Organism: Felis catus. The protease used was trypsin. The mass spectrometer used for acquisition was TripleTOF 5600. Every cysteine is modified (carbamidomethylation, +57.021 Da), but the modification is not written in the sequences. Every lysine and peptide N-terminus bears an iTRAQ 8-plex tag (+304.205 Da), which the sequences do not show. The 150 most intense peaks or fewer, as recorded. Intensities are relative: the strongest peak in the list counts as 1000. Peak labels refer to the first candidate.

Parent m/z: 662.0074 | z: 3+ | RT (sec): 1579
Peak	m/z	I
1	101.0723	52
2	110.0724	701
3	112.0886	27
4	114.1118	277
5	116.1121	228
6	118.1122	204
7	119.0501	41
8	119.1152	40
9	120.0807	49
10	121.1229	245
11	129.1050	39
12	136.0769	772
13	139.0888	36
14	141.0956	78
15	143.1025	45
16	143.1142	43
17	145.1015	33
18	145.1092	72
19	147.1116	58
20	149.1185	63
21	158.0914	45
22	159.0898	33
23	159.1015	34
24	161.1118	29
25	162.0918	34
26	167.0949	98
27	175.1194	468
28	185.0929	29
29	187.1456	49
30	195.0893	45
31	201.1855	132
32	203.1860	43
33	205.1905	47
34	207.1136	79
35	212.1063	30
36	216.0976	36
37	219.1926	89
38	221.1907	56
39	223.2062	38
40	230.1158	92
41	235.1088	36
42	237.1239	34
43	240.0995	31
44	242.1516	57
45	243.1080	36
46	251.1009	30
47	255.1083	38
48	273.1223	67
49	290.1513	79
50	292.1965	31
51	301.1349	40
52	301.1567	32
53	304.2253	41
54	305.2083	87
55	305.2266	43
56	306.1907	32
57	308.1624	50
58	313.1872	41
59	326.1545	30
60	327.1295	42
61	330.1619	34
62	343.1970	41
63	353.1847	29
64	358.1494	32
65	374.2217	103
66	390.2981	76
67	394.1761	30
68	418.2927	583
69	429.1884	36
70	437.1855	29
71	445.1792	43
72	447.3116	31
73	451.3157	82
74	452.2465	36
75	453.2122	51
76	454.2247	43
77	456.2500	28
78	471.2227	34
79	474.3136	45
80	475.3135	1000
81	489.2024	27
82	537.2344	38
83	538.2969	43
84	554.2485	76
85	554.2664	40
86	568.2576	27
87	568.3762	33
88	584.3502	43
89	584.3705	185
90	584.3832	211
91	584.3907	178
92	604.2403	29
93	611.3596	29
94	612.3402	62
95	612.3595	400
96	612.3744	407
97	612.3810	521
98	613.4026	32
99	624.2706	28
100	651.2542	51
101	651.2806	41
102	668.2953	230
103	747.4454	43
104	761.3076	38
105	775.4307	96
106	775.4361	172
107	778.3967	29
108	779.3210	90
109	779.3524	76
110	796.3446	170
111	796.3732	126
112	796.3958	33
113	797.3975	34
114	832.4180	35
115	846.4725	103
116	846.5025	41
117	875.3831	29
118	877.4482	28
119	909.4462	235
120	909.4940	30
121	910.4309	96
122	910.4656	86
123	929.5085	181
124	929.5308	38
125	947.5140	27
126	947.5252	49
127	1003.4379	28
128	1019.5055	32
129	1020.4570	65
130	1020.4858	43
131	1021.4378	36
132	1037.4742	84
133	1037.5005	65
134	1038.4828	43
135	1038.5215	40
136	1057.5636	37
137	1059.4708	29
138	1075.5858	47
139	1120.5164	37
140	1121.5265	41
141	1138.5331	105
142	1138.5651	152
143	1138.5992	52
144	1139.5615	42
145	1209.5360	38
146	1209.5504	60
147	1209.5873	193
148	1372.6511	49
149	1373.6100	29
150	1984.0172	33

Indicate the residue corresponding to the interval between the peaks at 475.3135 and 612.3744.
Gap of 137.0609 observed, consistent with residue mass 137.0589 for histidine (H).

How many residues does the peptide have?
Residue count: 14.

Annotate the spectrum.
ion	m/z
y1 +R	175.1194
y2 +D	290.1513
y3 +Y	453.2122
y4 +T	554.2485
y5 +N	668.2953
y6 +Q	796.3446
y7 +L	909.4462
y8 +Q	1037.5005
y9 +T	1138.5331
y10 +A	1209.5873
y11 +Y	1372.6511
b1 +L	418.2927
b2 +G	475.3135
b3 +H	612.3744
b4 +Y	775.4361
b5 +A	846.4725
b6 +T	947.5252
b7 +Q	1075.5858
b7^2	538.2969
y1-NH3	158.0914
y2-NH3	273.1223
y4-NH3	537.2344
y5-NH3	651.2806
y6-NH3	779.3210
y8-H2O	1019.5055
y8-NH3	1020.4858
y9-H2O	1120.5164
y9-NH3	1121.5265
b6-H2O	929.5085
b7-H2O	1057.5636
a1	390.2981
a3	584.3832
a4	747.4454
precursor	1984.0172
int(GH)	195.0893
int(YA-CO)	207.1136
int(NT)	216.0976
int(YA)	235.1088
int(QL)	242.1516
int(QN)	243.1080
int(TQL)	343.1970
int(GHY)	358.1494
int(GHYA)	429.1884
imm. Q	101.0723
imm. H	110.0724
imm. Y	136.0769
reporter	114.1118
reporter	116.1121
reporter	118.1122
reporter	119.1152
reporter	121.1229

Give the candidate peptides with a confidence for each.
{"LGHYATQLQNTYDR": "99%"}

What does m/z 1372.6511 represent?
The peak at m/z 1372.6511 is the ion y11, which here means the last 11 residues (YATQLQNTYDR), charge 1+.

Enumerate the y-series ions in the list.
y1, y2, y3, y4, y5, y6, y7, y8, y9, y10 and y11.

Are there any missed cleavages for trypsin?
No site was missed.

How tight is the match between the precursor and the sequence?
Calculated m/z 662.0112 implies an error of -5.7 ppm.